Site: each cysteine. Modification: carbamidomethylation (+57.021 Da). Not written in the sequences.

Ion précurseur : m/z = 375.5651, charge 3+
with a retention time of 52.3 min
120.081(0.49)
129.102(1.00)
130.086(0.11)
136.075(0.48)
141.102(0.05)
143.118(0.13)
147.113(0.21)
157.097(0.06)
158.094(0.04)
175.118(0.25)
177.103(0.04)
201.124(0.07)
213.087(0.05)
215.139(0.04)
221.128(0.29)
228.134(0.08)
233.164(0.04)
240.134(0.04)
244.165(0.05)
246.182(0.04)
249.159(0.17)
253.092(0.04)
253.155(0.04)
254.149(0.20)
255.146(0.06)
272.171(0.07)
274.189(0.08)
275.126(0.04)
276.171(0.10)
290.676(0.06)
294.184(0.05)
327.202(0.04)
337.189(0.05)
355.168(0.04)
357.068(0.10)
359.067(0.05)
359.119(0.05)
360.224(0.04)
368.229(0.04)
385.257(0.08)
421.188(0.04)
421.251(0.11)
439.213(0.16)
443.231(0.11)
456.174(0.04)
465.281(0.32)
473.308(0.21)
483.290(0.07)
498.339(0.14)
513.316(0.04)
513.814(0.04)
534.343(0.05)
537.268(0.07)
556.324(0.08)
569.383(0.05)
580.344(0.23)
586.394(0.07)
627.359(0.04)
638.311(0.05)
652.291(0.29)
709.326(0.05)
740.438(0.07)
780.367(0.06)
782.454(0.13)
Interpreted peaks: 175.118 y1; 272.171 y2; 385.257 y3; 498.339 y4; 569.383 y5; 534.343 y9++; 158.094 b3++; 443.231 b4; 556.324 b5; 627.359 b6; 740.438 b7; 255.146 y2-NH3; 368.229 y3-NH3
Putative peptide: GRTQLALLPR
Posterior probability: 0.90
PTMs: none; Mass error: -8.1 ppm; Observed mass: 1123.673 Da; Order taken from the database: R2-T3

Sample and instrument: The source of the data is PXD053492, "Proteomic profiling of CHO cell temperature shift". Organism: Cricetulus griseus. Conditions of this sample: strain: CHO-K1 (monoclonal antibody producing); material: cells; medium: SFM-II; treatment: 37 °C (no shift). Digestion of the proteins employed trypsin. Tandem mass spectra were obtained on Orbitrap Eclipse by means of HCD fragmentation.